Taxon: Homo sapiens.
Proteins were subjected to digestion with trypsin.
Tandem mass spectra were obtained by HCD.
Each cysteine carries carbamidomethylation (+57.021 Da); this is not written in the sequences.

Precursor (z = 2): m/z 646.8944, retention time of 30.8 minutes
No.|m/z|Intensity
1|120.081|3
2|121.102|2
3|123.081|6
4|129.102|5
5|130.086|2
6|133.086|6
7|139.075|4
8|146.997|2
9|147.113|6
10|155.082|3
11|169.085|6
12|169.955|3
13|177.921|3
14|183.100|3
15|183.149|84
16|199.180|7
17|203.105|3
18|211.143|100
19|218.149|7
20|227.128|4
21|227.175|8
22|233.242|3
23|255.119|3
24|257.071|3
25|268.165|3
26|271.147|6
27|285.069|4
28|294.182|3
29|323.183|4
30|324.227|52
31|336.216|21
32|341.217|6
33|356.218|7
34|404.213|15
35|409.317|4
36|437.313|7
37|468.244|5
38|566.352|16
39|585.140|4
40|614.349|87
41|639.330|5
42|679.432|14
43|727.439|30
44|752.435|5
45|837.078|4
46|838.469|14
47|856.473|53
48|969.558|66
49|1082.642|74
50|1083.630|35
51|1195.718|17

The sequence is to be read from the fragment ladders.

Precursor m/z = 646.8944, charge = 2+, neutral mass = 1291.774 Da.

y ions read from the C-terminal end; the starting point is water plus a proton (19.018):
y1 147.113: +128.095 = K
y2 218.149: +71.036 = A
y(n) 404.213: +186.064 = a gap, perhaps W, or A + D, or E + G
y(n) 614.349: +210.136 = a gap, perhaps L/I + P
y(n) 727.439: +113.090 = L/I
y(n) 856.473: +129.034 = perhaps E
y(n) 969.558: +113.085 = L/I
y(n) 1082.642: +113.084 = L/I
y(n) 1195.718: +113.076 = L/I
End of the y ladder to MH+: 97.06 = P

b-ion series, N-terminus onward, starting at 1.007 (a proton):
b2 211.143: +210.136 = a gap, perhaps L/I + P
b3 324.227: +113.084 = L/I
b4 437.313: +113.086 = L/I
b5 566.352: +129.039 = perhaps E
b6 679.432: +113.080 = L/I

Sequence with mass gaps: PLLL<gap 129.039>L<gap 210.136><gap 186.064>AK. I and L are not distinguished.

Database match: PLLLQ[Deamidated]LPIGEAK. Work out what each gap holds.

129.039: Q[Deamidated], 129.043 by calculation
210.136: PI, 210.137 by calculation
186.064: GE, 186.064 by calculation
Peptide mass: 1291.775 Da (calculated).

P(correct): 99%
Marked peaks:
129.102 y1-H2O
130.086 y1-NH3
147.113 y1
183.149 a2
199.180 internal-LL-CO
211.143 b2
218.149 y2
227.175 internal-LL
268.165 internal-PIG
324.227 b3
356.218 internal-LLQ[Deamidated]
404.213 y4
409.317 a4
437.313 b4
468.244 internal-PIGEA
566.352 b5
614.349 y6
679.432 b6
727.439 y7
838.469 y8-H2O
856.473 y8
969.558 y9
1082.642 y10
1195.718 y11